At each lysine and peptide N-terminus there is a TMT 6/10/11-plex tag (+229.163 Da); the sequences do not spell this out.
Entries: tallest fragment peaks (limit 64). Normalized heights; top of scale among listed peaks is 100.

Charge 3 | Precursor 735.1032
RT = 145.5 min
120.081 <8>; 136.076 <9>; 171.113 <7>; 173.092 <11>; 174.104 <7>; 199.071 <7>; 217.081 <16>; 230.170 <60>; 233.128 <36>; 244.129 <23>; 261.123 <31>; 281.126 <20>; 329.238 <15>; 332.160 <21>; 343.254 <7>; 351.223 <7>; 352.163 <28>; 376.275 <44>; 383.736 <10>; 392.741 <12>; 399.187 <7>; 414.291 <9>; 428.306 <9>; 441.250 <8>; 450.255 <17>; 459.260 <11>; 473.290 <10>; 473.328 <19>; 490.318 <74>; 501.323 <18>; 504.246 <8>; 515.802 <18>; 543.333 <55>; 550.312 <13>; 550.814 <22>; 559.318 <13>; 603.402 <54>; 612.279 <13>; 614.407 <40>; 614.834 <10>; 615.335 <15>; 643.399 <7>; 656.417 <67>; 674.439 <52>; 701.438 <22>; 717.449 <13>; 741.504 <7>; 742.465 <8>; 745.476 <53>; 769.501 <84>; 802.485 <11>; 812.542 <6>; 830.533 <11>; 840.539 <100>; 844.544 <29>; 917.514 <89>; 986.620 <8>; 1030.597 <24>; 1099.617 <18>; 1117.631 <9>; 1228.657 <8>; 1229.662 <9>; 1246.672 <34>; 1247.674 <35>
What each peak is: 376.28 y1; 490.32 y2; 603.40 y3; 674.44 y4; 745.48 y5; 844.54 y6; 343.25 b1; 414.29 b2; 501.32 b3; 614.41 b4; 701.44 b5; 802.49 b6; 917.51 b7; 1030.60 b8; 1117.63 b9; 1246.67 b10; 473.29 y2-NH3; 1099.62 b9-H2O; 1228.66 b10-H2O; 473.33 a3; 171.11 internal-VA; 199.07 internal-TD-H2O; 217.08 internal-TD; 230.17 whole tag; 1229.66 b10-H2O M+1; 1247.67 b10 M+1
Leading candidate: LASLSTDLSEIVAALNK 99%
Elemental formula: C92[13C]8H173N21[15N]2O31
Calculated monoisotopic mass: 2202.2877 Da
Mass error: +0.0 ppm
Explained intensity: 50%
Cleavages seen: 16 of 16
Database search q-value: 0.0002
Protein's organism: Drosophila melanogaster
Order not shown by the fragments: none

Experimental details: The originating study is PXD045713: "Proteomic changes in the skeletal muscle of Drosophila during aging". Taxonomy: Drosophila melanogaster. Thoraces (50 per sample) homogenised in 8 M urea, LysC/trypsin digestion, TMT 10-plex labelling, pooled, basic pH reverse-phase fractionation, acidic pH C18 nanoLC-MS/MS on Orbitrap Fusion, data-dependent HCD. Conditions of this sample: run type: fraction series; strain: w1118; material: thorax (skeletal muscle), male; mixed conditions: age 1 week and 8 weeks; fraction: 14. Digestion enzyme: trypsin. Mass spectrometer: Orbitrap Fusion. Fragmentation method: HCD.